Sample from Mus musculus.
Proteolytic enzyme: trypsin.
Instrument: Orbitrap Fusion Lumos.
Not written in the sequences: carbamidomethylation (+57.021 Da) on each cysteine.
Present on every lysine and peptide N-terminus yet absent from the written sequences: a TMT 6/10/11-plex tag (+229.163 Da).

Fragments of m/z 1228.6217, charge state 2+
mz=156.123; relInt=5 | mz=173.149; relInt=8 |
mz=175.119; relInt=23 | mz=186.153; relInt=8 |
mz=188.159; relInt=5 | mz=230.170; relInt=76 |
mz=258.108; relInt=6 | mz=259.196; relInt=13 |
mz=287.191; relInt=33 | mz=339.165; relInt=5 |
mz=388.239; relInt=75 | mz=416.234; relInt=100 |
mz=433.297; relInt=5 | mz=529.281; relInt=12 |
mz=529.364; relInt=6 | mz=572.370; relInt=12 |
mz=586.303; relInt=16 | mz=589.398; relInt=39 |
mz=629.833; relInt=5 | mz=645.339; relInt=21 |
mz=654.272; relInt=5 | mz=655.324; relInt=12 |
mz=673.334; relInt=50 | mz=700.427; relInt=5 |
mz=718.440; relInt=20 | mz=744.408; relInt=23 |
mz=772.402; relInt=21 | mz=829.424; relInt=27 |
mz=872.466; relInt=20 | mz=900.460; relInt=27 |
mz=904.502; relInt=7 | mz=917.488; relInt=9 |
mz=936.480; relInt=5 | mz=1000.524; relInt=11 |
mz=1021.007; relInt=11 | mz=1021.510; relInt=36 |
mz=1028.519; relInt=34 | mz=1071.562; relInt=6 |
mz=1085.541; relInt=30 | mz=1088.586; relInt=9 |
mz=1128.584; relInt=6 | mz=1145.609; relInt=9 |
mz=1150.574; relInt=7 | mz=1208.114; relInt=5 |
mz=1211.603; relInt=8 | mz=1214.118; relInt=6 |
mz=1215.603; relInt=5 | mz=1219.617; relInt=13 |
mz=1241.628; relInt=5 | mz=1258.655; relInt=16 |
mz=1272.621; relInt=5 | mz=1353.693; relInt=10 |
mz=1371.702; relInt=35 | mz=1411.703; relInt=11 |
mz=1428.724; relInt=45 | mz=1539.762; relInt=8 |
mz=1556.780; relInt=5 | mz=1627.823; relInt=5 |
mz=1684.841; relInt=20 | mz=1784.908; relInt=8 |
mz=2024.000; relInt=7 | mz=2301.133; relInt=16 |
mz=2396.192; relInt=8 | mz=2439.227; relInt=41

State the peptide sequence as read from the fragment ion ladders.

The uncharged mass of the precursor at m/z 1228.6217 (2+) is 2455.229 Da.

y ladder as read from the C-terminus, with water plus a proton (19.018) as the base:
y1 175.119: +156.101 = R
y3 589.398: +414.279 = a gap that fits G + K(+229.16) (order open)
y4 718.440: +129.042 = E
y? 904.502: +186.062 = a gap that fits W, or A + D, or E + G (order open)
y? 1088.586: +184.084 = a gap that fits P + S (order open)
y? 1145.609: +57.023 = G
y? 1258.655: +113.046 = P(+15.99)
y? 1371.702: +113.047 = P(+15.99)
y? 1428.724: +57.022 = G
y? 1556.780: +128.056 = Q
y? 1627.823: +71.043 = A
y? 1684.841: +57.018 = G
Mass difference, last y ion to MH+: 771.40 = an open gap

b-ion ladder, read starting at the N-terminus, from a single proton (1.007):
b1 287.191: +286.184 = G with the terminal +229.16
b2 416.234: +129.043 = E
b3 529.281: +113.047 = P(+15.99)
b4 586.303: +57.022 = G
b5 673.334: +87.031 = S
b6 772.402: +99.068 = V
b7 829.424: +57.022 = G
b8 900.460: +71.036 = A
b9 1028.519: +128.059 = Q
b10 1085.541: +57.022 = G

Together the steps give GEP(ox)GSVGAQGP(ox)P(ox)G[gap 184.084][gap 186.062]E[gap 414.279]R, with each open stretch written as its mass.

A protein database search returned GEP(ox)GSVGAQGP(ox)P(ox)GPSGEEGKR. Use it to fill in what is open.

184.084 = PS (calculated 184.085)
186.062 = GE (calculated 186.064)
414.279 = GK(tmt) (calculated 414.279)
Its calculated mass is 2455.234 Da, and the precursor gives 2455.229.

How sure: strong
Assigned peaks:
175.12: y1
589.40: y3
718.44: y4
904.50: y6
1088.59: y8
1145.61: y9
1258.66: y10
629.83: y10²⁺
1371.70: y11
1428.72: y12
1556.78: y13
1627.82: y14
1684.84: y15
1021.01: y19²⁺
287.19: b1
416.23: b2
529.28: b3
586.30: b4
673.33: b5
772.40: b6
829.42: b7
900.46: b8
1028.52: b9
1085.54: b10
572.37: y3-NH3
700.43: y4-H2O
1071.56: y8-NH3
1128.58: y9-NH3
1241.63: y10-NH3
1353.69: y11-H2O
1411.70: y12-NH3
1539.76: y13-NH3
2024.00: y19-NH3
655.32: b5-H2O
259.20: a1
388.24: a2
645.34: a5
744.41: a6
872.47: a8
1000.52: a9
1219.62: prec-H2O²⁺
258.11: int. P(ox)GS
230.17: whole tag